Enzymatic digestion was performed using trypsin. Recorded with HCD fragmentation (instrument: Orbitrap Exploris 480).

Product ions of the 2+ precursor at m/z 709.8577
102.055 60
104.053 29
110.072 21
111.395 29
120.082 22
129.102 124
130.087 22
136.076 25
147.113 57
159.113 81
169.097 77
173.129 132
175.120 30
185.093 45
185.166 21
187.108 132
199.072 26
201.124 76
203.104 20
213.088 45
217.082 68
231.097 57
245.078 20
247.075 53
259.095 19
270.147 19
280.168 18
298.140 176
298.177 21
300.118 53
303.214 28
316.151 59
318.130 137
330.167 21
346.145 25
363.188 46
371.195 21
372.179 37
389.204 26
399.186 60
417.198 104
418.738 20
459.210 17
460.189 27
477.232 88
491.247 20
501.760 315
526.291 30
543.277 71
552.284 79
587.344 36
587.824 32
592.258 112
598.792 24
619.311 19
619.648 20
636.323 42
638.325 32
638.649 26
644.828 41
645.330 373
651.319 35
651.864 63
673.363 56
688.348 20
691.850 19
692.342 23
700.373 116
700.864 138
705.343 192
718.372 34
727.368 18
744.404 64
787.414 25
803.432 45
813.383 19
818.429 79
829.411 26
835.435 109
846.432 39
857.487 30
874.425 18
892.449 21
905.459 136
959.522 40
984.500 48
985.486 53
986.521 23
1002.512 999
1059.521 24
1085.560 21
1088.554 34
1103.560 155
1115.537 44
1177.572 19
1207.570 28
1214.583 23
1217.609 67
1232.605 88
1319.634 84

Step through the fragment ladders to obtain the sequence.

With a charge of 2+, the precursor at m/z 709.8577 amounts to 1417.701 Da as a neutral molecule.

y series, C-terminal residue first, counted from water plus a proton (19.018):
y1 147.113: +128.095 = K
y3 363.188: +216.075 = a gap that could be C + L/I, or D + T, or E + S
y4 477.232: +114.044 = N
y5 592.258: +115.026 = D
y6 705.343: +113.085 = L/I
y7 818.429: +113.086 = L/I
y8 905.459: +87.030 = S
y9 1002.512: +97.053 = P
y10 1103.560: +101.048 = T
y11 1232.605: +129.045 = E
y12 1319.634: +87.029 = S
Subtract the last y ion from the whole peptide (MH+): 99.07 = V

b series, read from the N-terminus, starting from a proton (1.007):
b2 187.108: +186.101 = a gap that could be S + V
b3 316.151: +129.043 = E
b4 417.198: +101.047 = T

Combined: VSETPSLLDN{216.075}K. These steps give only the mass of each gap. Each L may be isoleucine.

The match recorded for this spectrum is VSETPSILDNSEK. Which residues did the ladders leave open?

216.075: SE, 216.075 by calculation
Total: 1417.694 Da calculated, 1417.701 Da from the precursor.

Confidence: secure, 99%
Assigned peaks:
102.06 E immonium
129.10 y1-H2O
130.09 y1-NH3
147.11 y1
159.11 a2
169.10 b2-H2O
173.13 int SI-CO
185.09 int PS
187.11 b2
199.07 int SE-H2O
201.12 int SI
203.10 int ET-CO
213.09 int ET-H2O
217.08 int SE
231.10 int ET
280.17 int PSI-H2O
298.14 b3-H2O
298.18 int PSI
300.12 int SET-H2O
316.15 b3
318.13 int SET
363.19 y3
389.20 a4
399.19 b4-H2O
417.20 b4
477.23 y4
501.76 y9²⁺
526.29 int PSILD
543.28 y10-H2O²⁺
552.28 y10²⁺
592.26 y5
651.32 y12-H2O²⁺
705.34 y6
818.43 y7
905.46 y8
984.50 y9-H2O
985.49 y9-NH3
1002.51 y9
1103.56 y10
1214.58 y11-H2O
1232.61 y11
1319.63 y12
Another precursor seems to contribute: MDVNPPDKM[Oxidation]VELAGNAGQVK, 3+, precursor 710.35. Ions: b2 247.08, b3 346.15, b4 460.19, y7 673.36, y8 744.40, y9 857.49